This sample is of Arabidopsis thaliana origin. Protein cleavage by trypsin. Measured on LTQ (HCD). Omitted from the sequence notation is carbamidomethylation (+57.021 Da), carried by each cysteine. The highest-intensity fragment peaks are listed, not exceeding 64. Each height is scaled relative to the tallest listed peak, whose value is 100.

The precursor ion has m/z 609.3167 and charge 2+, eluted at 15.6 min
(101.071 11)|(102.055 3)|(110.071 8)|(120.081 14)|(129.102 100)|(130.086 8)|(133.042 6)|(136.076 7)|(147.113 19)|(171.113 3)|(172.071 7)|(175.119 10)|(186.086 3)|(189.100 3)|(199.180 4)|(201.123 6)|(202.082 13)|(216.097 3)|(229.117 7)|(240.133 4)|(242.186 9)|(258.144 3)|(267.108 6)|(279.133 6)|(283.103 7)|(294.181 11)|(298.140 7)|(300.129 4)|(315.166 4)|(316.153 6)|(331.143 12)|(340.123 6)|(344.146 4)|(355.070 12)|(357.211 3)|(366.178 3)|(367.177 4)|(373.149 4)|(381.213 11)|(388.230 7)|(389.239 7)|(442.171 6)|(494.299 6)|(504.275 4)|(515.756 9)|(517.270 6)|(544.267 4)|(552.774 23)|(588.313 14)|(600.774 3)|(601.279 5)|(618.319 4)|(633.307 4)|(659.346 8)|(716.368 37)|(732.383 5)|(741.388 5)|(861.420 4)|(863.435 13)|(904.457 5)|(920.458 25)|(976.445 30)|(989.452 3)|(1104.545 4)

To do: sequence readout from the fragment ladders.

Converting the precursor at m/z 609.3167 (2+) to neutral mass gives 1216.619 Da.

y series from the C-terminal end, starting value H2O + H+ (19.018):
y1 147.113: +128.095 = K
y3 389.239: +242.126 = a gap (could be E + L/I, or K + N, in either order)
y5 633.307: +244.068 = a gap (could be D + E, in either order)
y6 732.383: +99.076 = V
y7 861.420: +129.037 = E
y8 976.445: +115.025 = D
y9 1104.545: +128.100 = K
Spacing between the final y ion and MH+: 113.08 = L/I

Start at 1.007 (a proton) and follow the b series from the N-terminus:
b2 242.186: +241.179 = a gap (could be K + L/I, in either order)
b3 357.211: +115.025 = D

These singly charged ions give only part of the sequence: LKDEV{244.068}{242.126}K. Read L as L or I.

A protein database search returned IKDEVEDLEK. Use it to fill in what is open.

ED accounts for the 244.068 gap (calc. 244.070).
LE accounts for the 242.126 gap (calc. 242.127).
Peptide mass: 1216.619 Da (calculated).

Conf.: secure, 99%
What each peak is:
| m/z | ion |
|---|---|
| 129.102 | y1-H2O |
| 976.445 | y8 |
| 552.774 | y9++ |
| 147.113 | y1 |
| 242.186 | b2 |
| 130.086 | y1-NH3 |
| 389.239 | y3 |
| 732.383 | y6 |
| 861.420 | y7 |
| 344.146 | int DEV |
| 1104.545 | y9 |
| 633.307 | y5 |
| 357.211 | b3 |
| 102.055 | imm E |
| 258.144 | y2-H2O |